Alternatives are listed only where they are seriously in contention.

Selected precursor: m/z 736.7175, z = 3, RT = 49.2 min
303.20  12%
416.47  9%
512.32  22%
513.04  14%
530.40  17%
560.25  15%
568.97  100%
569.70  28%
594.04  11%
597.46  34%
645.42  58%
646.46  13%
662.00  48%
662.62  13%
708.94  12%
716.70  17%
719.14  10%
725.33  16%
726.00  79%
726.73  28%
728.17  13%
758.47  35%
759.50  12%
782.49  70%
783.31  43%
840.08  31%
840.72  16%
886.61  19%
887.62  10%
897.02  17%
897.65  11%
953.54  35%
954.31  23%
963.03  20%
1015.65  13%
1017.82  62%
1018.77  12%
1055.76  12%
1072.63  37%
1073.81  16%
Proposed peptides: {"(cam)-KKHADSVAELGEQIDNLQR": "55%"}
Peak assignments: y2 at 303.20, y3 at 416.47, b9^2+ or y4-18 at 512.32, y4 at 530.40, b10^2+ at 568.97, b11^2+ at 597.46, y5 at 645.42, y5 M+1 at 646.46, b12^2+ at 662.00, b13^2+ at 726.00, y6 at 758.47, y6 M+1 at 759.50, b14^2+ at 782.49, b15^2+ at 840.08, y7 at 886.61, y7 M+1 at 887.62, b16^2+ at 897.02, b17^2+ at 953.54, y8 at 1015.65, b18^2+ at 1017.82, y9 at 1072.63, y9 M+1 at 1073.81

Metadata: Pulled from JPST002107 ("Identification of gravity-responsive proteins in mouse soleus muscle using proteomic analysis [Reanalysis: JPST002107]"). Sample organism: Mus musculus. Sample details: strain: C57BL/6J; material: soleus muscle; treatment: hindlimb unloading. Enzyme: trypsin. What were the spectra measured on? LTQ Orbitrap Elite. Expect fragment mass errors of up to 0.5 m/z.